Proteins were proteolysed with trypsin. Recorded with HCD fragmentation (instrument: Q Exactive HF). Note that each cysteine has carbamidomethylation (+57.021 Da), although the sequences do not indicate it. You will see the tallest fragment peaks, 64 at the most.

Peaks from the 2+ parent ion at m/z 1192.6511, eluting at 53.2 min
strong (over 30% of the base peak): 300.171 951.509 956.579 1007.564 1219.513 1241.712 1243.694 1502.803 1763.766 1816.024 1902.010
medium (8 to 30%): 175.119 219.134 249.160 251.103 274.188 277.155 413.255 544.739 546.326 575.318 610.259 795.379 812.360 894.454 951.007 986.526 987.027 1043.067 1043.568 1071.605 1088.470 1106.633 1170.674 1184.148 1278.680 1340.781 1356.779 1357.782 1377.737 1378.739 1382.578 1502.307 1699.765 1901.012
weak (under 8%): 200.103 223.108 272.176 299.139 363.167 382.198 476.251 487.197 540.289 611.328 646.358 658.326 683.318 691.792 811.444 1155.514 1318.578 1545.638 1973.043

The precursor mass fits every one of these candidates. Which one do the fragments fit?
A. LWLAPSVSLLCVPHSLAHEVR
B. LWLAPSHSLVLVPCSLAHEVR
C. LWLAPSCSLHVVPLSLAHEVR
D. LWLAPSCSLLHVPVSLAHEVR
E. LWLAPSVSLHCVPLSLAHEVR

D
Matched b and y ions per candidate: 11 for A, 11 for B, 12 for C, 16 for D and 11 for E.

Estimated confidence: 0.99
Peak annotations: 175.119 (y1); 272.176 (a2); 274.188 (y2); 300.171 (b2); 413.255 (b3); 540.289 (y4); 611.328 (y5); 658.326 (internal-PSCSLL); 811.444 (y7); 951.007 (y17++); 951.509 (y17++ 13C); 986.526 (y18++); 987.027 (y18++ 13C); 1007.564 (y9); 1043.067 (y19++); 1043.568 (y19++ 13C); 1106.633 (y10); 1243.694 (y11); 1356.779 (y12); 1357.782 (y12 13C); 1377.737 (b12); 1378.739 (b12 13C); 1901.012 (y17); 1902.010 (y17 13C)